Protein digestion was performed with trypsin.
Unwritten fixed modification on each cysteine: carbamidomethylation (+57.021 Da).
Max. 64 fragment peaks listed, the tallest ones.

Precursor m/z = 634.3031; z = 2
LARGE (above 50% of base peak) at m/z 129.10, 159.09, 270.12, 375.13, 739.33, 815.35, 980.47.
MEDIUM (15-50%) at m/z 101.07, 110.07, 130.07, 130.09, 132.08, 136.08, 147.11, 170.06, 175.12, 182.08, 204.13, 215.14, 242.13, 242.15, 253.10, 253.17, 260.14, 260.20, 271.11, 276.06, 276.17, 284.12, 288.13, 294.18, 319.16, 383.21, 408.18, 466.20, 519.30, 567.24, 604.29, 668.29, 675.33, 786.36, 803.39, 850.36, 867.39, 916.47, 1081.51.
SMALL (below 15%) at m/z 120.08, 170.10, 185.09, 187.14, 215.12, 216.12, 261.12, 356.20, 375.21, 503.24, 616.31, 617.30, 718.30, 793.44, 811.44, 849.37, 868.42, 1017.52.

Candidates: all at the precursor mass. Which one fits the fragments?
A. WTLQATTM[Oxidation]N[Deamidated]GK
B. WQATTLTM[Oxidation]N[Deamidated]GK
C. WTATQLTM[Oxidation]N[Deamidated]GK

Candidate A.

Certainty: confident
Assignments: 147.11 [y1] | 204.13 [y2] | 319.16 [y3] | 466.20 [y4] | 567.24 [y5] | 284.12 [y5++] | 668.29 [y6] | 739.33 [y7] | 867.39 [y8] | 980.47 [y9] | 1081.51 [y10] | 288.13 [b2] | 129.10 [y1-H2O] | 130.09 [y1-NH3] | 503.24 [y5-CH4SO] | 604.29 [y6-CH4SO] | 675.33 [y7-CH4SO] | 803.39 [y8-CH4SO] | 849.37 [y8-H2O] | 850.36 [y8-NH3] | 916.47 [y9-CH4SO] | 1017.52 [y10-CH4SO] | 270.12 [b2-H2O] | 383.21 [b3-H2O] | 260.14 [a2] | 187.14 [int. TL-CO] | 215.14 [int. TL] | 242.15 [int. LQ] | 101.07 [imm. Q] | 159.09 [imm. W]